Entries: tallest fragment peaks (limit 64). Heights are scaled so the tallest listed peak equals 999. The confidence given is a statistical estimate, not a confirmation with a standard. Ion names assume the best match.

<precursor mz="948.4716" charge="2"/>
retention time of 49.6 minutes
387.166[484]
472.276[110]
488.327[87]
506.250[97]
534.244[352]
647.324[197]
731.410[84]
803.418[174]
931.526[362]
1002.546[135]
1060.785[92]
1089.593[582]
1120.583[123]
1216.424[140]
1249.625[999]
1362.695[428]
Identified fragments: [(1249.625, "y11"), (1089.593, "y10"), (387.166, "b3"), (1362.695, "y12"), (931.526, "y8"), (534.244, "b4"), (647.324, "b5"), (1002.546, "y9"), (488.327, "y4"), (731.410, "y6")]
Rank 1: (pyro)-QQFFLC(cam)SASLQDIISR
Confidence in the match: very strong, 99%
Modifications: cyclisation to pyroglutamate on the N-terminus and carbamidomethylation on C6
Mass error: +2.1 ppm
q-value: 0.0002
Measured neutral mass: 1894.929 Da
Residues the ladder does not order: Q1-F3, S9-L10, Q11-D12, I13-R16

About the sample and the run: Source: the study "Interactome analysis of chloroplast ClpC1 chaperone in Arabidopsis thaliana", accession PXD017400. Sample organism: Arabidopsis thaliana. The sample: material: rosette leaf, StrepTactin affinity eluate. The peptides result from digestion with trypsin. The spectra were recorded on Q Exactive.